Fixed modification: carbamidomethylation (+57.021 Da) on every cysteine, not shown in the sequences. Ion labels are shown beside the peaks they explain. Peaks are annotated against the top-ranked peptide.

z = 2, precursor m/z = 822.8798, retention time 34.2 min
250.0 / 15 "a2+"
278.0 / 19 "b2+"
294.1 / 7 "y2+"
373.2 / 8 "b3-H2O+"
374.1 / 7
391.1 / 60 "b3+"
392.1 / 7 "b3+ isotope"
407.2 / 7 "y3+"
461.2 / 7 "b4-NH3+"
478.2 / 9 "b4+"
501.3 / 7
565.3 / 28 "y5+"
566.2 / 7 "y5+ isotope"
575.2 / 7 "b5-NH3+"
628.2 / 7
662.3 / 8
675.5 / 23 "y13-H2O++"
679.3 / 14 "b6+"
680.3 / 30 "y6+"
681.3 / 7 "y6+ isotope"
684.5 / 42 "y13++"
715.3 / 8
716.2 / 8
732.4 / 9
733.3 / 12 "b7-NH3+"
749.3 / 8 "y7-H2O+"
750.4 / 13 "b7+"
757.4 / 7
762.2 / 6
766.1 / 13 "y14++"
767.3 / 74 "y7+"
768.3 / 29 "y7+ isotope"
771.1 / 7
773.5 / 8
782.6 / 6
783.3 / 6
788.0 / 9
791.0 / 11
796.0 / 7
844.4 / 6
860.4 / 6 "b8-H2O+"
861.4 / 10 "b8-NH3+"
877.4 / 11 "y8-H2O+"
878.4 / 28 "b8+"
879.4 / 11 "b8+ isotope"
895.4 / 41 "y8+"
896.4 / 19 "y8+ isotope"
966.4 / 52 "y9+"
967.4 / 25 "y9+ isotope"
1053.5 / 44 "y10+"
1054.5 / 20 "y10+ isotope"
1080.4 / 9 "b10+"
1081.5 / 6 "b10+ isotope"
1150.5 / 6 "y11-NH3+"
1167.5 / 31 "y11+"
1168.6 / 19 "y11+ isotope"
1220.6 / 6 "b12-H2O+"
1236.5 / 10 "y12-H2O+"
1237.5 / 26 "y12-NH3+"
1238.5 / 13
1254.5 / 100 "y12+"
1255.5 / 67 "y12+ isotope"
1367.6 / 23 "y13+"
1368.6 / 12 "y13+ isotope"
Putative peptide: NYISNSAQSN[+0.9840]GTLM[+15.9949]K
Confidence in the match: secure, 99%
Mods: deamidation on N10 and oxidation on M14; Molecular formula: C67H109N19O27S; Precursor error: -0.6 ppm; Measured neutral mass: 1643.745 Da; Order not fixed by the main ion series: G11-T12, M14-K15

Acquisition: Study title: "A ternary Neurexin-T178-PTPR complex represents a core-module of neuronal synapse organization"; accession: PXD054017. Species in the dataset: Mus musculus and Rattus norvegicus. The proteins underwent trypsin digestion. Fragment masses are of low resolution, good to about 0.5 m/z.